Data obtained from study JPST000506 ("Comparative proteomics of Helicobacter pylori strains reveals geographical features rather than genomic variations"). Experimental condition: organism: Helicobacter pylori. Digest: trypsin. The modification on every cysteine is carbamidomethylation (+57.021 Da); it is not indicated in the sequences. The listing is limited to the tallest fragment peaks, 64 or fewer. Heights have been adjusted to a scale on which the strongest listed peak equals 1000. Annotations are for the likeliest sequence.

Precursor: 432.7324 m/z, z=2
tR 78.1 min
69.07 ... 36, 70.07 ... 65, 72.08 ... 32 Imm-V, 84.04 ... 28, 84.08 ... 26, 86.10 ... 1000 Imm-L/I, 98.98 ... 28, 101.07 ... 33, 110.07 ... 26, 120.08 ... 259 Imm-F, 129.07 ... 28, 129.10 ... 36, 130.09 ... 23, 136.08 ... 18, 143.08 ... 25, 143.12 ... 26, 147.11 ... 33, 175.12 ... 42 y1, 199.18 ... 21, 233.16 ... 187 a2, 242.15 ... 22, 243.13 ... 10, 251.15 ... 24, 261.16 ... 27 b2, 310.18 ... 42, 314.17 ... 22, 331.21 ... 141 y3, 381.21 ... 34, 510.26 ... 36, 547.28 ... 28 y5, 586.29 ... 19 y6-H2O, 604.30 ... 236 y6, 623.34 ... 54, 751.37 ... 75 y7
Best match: IFGTDGVR
Match probability: 99%
Chemical formula: C38H61N11O12 | Calculated monoisotopic mass: 863.4501 Da | Mass error: +0.2 ppm | Intensity explained: 75% | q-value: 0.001 | Source protein: Phosphoglucosamine mutase (glmM, P25177) | Stretches of unproven order: T4-D5, G6-V7